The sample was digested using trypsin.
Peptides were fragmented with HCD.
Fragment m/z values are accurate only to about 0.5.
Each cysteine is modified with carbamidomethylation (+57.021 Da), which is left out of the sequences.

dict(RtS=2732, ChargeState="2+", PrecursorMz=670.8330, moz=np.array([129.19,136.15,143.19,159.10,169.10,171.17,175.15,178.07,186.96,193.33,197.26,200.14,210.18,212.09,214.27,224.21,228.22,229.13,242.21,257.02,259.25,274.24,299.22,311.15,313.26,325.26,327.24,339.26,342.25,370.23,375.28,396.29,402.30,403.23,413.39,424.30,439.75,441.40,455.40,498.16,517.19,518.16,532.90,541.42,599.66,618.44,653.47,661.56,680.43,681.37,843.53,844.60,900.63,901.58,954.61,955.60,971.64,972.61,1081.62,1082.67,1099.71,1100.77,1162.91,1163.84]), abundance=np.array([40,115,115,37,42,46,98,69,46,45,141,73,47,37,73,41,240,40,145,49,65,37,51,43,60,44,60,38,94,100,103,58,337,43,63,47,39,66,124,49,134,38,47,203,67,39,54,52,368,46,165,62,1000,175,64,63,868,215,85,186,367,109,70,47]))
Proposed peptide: AAVQAGYYDGAVR
Reliability: almost certain
Could also be: none close
Molecular formula: C59H89N17O19
Monoisotopic mass: 1339.6521 Da
Explained intensity: 73%
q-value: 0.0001
Species: Deinococcus radiodurans
Precursor neutral mass: 1339.651 Da
Order not fixed by the main ion series: G10-A11
Peak annotations: 175.15: y1 +R | 274.24: y2 +V | 402.30: y4 +GA | 517.19: y5 +D | 680.43: y6 +Y | 843.53: y7 +Y | 900.63: y8 +G | 971.64: y9 +A | 1099.71: y10 +Q | 143.19: b2 +AA | 242.21: b3 +V | 370.23: b4 +Q | 441.40: b5 +A | 498.16: b6 +G | 661.56: b7 +Y | 327.24: y3-H2O | 954.61: y9-NH3 | 1081.62: y10-H2O | 1082.67: y10-NH3 | 541.42: y10-H2O²⁺ | 224.21: b3-H2O | 424.30: b5-NH3 | 214.27: a3 | 342.25: a4 | 136.15: immonium Y | 403.23: y4+i | 518.16: y5+i | 681.37: y6+i | 844.60: y7+i | 901.58: y8+i | 972.61: y9+i | 1100.77: y10+i